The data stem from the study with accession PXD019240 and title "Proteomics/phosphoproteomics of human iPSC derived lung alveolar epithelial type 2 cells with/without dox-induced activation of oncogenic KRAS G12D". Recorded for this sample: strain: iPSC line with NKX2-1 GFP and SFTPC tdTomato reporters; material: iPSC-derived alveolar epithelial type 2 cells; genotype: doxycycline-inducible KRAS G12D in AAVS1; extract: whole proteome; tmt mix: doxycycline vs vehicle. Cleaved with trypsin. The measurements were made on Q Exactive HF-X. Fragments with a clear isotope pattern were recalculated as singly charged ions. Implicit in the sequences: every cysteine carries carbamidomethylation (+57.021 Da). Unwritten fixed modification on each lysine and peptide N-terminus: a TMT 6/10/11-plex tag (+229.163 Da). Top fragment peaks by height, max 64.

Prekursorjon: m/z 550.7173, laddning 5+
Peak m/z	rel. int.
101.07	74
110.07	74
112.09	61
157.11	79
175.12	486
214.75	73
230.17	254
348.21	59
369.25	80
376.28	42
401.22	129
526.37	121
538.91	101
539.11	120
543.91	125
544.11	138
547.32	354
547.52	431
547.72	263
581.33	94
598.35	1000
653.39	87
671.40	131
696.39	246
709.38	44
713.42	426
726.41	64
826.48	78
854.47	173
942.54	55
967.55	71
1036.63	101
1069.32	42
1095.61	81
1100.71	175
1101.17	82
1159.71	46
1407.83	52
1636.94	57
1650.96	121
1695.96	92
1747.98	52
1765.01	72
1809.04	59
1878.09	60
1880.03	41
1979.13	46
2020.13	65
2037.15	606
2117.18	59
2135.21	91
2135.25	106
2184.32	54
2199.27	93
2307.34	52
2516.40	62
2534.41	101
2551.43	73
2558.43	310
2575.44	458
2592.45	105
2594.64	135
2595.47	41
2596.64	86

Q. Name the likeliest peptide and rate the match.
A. {"RPDQQLQGEGKIIDRRPER": "99%"}

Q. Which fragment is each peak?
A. y1+ 175.12 | y3+ 401.22 | y5+ 713.42 | b3+ 598.35 | b4+ 726.41 | b5+ 854.47 | b6+ 967.55 | b7+ 1095.61 | b11+ 1695.96 | b12+ 1809.04 | b14+ 2037.15 | b18+ 2575.44 | y1-H2O+ 157.11 | y5-NH3+ 696.39 | y5-H2O++ 348.21 | y12-H2O+ 1636.94 | y13-H2O+ 1765.01 | y14-H2O+ 1878.09 | y16-NH3+ 2135.21 | b3-NH3+ 581.33 | b4-NH3+ 709.38 | b14-NH3+ 2020.13 | b18-NH3+ 2558.43 | a5+ 826.48 | precursor-NH3^5 547.32 | immonium Q 101.07 | immonium R-NH3 112.09 | intact tag 230.17 | precursor-NH3^5 isotope 547.52 | precursor-NH3^5 2nd isotope 547.72